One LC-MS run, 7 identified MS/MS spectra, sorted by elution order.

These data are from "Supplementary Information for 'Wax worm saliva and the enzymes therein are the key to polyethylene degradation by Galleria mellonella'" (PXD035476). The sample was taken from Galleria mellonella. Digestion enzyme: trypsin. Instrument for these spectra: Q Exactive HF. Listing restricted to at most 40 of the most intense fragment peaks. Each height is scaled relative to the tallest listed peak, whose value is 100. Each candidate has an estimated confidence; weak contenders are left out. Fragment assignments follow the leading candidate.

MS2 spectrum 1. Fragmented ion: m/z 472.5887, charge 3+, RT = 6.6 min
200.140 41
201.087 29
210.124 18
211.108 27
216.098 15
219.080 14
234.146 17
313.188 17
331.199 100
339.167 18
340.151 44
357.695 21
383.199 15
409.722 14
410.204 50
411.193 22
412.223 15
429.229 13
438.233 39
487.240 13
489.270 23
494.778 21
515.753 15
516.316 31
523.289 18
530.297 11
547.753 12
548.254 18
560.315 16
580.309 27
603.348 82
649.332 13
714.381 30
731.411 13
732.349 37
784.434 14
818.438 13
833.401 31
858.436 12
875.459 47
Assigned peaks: y2 +SK (234.146), y3 +P (331.199), y5 +GK (516.316), y6 +S (603.348), y7 +Q (731.411), y8 +S (818.438), y8^2+ (409.722), y9 +G (875.459), y9^2+ (438.233), y10^2+ +L (494.778), y11^2+ +A (530.297), y3-18 (313.188), y7-17 (714.381), y7-17^2+ (357.695), y9-17 (858.436), y9-18^2+ (429.229), b2-18 (210.124), b2-17 (211.108), b3-18 (339.167), b3-17 (340.151), b4-18 (410.204), b4-17 (411.193), b5-18 (523.289), b6-18 (580.309), a2 (200.140), int(EA) (201.087), int(SQ) (216.098)
Putative peptide: QVEALGSQSGKPSK (prob. 0.99)

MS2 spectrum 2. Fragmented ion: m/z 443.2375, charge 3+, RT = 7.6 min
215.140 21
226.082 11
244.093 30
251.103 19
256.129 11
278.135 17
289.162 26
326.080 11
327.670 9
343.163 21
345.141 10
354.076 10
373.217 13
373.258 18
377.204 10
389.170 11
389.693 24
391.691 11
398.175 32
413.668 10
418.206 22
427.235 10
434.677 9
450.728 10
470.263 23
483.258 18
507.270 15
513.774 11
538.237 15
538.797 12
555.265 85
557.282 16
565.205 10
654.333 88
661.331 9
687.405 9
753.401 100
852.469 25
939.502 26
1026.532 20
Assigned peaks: y2 +NR (289.162), y3 +E (418.206), y4 +H (555.265), y4^2+ (278.135), y5 +V (654.333), y5^2+ (327.670), y6 +V (753.401), y6^2+ (377.204), y7 +V (852.469), y8 +S (939.502), y9 +S (1026.532), y9^2+ (513.774), y10^2+ +S (557.282), b2 +IT (215.140), y4-17 (538.237), int(EN-18) (226.082), int(EN) (244.093)
Putative peptide: ITSSSVVVHENR (prob. 0.99)

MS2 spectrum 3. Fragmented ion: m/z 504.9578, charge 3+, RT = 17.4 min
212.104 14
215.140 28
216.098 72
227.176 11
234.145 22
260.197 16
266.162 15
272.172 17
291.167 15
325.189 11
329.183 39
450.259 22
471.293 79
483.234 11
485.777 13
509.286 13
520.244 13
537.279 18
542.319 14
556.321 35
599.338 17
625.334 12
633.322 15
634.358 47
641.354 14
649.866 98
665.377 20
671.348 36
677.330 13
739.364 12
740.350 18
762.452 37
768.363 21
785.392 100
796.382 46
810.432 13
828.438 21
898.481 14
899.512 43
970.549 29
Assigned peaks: y2 +LK (260.197), y4 +PN (471.293), y5 +Y (634.358), y6 +K (762.452), y7 +H (899.512), y7^2+ (450.259), y8 +A (970.549), y8^2+ (485.777), y9^2+ +L (542.319), y10^2+ +N (599.338), y11^2+ +T (649.866), b2 +TI (215.140), y11-17^2+ (641.354), int(PN) (212.104), int(TN) (216.098), int(HK) (266.162), int(PNL) (325.189), int(ITN) (329.183)
Putative peptide: TITNLAHKYPNLK (prob. 0.99)

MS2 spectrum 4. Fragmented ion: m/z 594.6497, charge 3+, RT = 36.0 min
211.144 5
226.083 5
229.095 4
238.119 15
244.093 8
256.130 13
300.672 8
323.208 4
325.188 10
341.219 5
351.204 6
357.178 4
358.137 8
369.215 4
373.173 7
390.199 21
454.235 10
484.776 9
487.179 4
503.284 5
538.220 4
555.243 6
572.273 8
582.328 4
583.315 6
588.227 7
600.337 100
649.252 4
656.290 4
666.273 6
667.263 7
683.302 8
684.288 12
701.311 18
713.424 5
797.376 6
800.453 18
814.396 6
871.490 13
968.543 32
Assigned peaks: y3 +NEK (390.199), y4 +I (503.284), y5 +P (600.337), y5^2+ (300.672), y6 +I (713.424), y7 +S (800.453), y8 +A (871.490), y9 +P (968.543), y9^2+ (484.776), b5 (572.273), b6 +E (701.311), b7 +I (814.396), y3-17 (373.173), y5-18 (582.328), y5-17 (583.315), b5-17 (555.243), b6-18 (683.302), b6-17 (684.288), b7-17 (797.376), int(IP) (211.144), int(EN-18) (226.083), int(NN) (229.095), int(PAS-18) (238.119), int(EN) (244.093), int(PAS) (256.130), int(PIN) (325.188), int(NEI) (357.178), int(ENN) (358.137), int(IPAS) (369.215), int(ENNE) (487.179)
Putative peptide: LTENNEIPASIPINEK (prob. 0.99)

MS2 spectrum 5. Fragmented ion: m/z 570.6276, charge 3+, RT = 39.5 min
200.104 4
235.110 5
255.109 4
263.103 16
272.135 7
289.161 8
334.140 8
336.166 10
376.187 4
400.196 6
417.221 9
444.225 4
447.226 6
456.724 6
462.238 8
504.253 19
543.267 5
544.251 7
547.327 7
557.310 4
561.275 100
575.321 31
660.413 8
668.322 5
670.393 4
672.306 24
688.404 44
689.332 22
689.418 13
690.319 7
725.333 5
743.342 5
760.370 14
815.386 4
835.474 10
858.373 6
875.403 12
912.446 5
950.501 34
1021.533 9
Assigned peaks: y2 +NR (289.161), y3 +Q (417.221), y4 +S (504.253), y5 +G (561.275), y6 +Q (689.332), y7 +A (760.370), y8 +D (875.403), b4 (462.238), b5 +L (575.321), b6 +L (688.404), b7 +F (835.474), b8 +D (950.501), b9 +A (1021.533), y2-17 (272.135), y3-17 (400.196), y5-18 (543.267), y5-17 (544.251), y6-17 (672.306), y6-18^2+ (336.166), y7-17 (743.342), y8-17 (858.373), b4-18 (444.225), b5-18 (557.310), b6-18 (670.393), a5 (547.327), a6 (660.413), int(AQ) (200.104), int(FD-28) (235.110), int(FD) (263.103), int(GFE) (334.140), int(LFD) (376.187), int(GFEL) (447.226)
Putative peptide: KGFELLFDAQGSQNR (prob. 0.99)

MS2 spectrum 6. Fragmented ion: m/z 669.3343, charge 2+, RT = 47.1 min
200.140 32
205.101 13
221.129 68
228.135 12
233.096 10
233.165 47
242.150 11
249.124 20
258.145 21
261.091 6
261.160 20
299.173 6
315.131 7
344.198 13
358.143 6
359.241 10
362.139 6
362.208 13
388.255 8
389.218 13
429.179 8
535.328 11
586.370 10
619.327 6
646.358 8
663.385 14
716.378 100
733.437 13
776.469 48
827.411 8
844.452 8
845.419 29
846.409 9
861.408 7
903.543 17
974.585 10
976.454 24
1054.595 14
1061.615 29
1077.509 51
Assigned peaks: y3 +AIR (359.241), y5 +ME (619.327), y6 +P (716.378), y7 +E (845.419), y8 +M (976.454), y9 +T (1077.509), b2 +FL (261.160), b3 +T (362.208), y7-18 (827.411), b3-18 (344.198), a2 (233.165), int(TM-28) (205.101), int(TM) (233.096), int(ME) (261.091), int(MEP) (358.143), int(TME) (362.139), int(PMEA) (429.179)
Putative peptide: FLTMEPMEAIR (prob. 0.99)

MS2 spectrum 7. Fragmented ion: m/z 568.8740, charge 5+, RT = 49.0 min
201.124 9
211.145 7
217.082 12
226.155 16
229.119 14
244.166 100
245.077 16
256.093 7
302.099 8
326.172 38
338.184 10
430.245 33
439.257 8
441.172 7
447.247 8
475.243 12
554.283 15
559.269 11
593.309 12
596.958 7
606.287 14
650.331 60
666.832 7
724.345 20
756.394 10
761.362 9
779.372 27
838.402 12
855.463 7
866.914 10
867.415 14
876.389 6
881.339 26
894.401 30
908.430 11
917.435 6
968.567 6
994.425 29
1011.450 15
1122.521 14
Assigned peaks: y2 +PK (244.166), y3 +W (430.245), y4 +Y (593.309), y5 +G (650.331), y6 +E (779.372), y7 +D (894.401), b2 +LS (201.124), b3 +H (338.184), b4 +H (475.243), b5 +M (606.287), b7 +C(cam)D (881.339), b7^2+ (441.172), b8 +L (994.425), b9 +K (1122.521), b11^2+ +PL (666.832), b12^2+ +D (724.345), b14^2+ +LD (838.402), b14^3+ (559.269), b15^2+ +G (866.914), b16^2+ +T (917.435), y2-18 (226.155), y6-18 (761.362), y7-18 (876.389), b4-18^2+ (229.119), b16-18^2+ (908.430), a4 (447.247), int(PL) (211.145), int(DE-28) (217.082), int(DE) (245.077), int(DEG) (302.099), int(PLD) (326.172), int(PLDL) (439.257), int(PLDLD) (554.283), b15^2+ isotope (867.415)
Putative peptide: LSHHMC(cam)DLKPLDLDGTLDEGYWPK (prob. 0.99)